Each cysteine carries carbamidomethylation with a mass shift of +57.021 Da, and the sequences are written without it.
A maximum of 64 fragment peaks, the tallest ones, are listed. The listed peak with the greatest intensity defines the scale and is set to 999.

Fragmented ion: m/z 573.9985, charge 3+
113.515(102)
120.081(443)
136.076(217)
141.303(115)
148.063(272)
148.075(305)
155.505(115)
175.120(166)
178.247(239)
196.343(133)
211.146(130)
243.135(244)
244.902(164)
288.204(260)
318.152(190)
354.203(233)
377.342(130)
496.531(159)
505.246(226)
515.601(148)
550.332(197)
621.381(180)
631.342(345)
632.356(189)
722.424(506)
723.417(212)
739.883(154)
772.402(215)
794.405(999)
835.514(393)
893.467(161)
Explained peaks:
m/z 175.12: y1
m/z 550.33: y4
m/z 621.38: y5
m/z 722.42: y6
m/z 835.51: y7
m/z 318.15: b3
m/z 772.40: b9
m/z 136.08: imm. Y
Best candidate: M(+15.99)AVLGLGGGLLTAYLVR
Estimated probability: 0.90
Modified residues: oxidation on M1; Formula: C78H134N20O21S; Error: -1.0 ppm; Cleavages seen: 7 of 16; Source protein: Methyltransferase domain-containing protein (metl-13, Q17539); Position in protein: 460-476; Organism: Caenorhabditis elegans; Precursor neutral mass: 1718.974 Da; Order not fixed by the main ion series: M1-V3, L4-G9, Y14-V16

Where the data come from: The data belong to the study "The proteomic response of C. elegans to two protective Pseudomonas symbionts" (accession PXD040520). Sample from Caenorhabditis elegans. Recorded for this sample: material: whole body; genotype: wild type; treatment: Pseudomonas lurida MYb11; time: 12 h post L4 (young adult); medium: peptone-free medium plates. Digestion of the proteins employed trypsin. Precursors were fragmented using HCD; instrument: Orbitrap Fusion Lumos.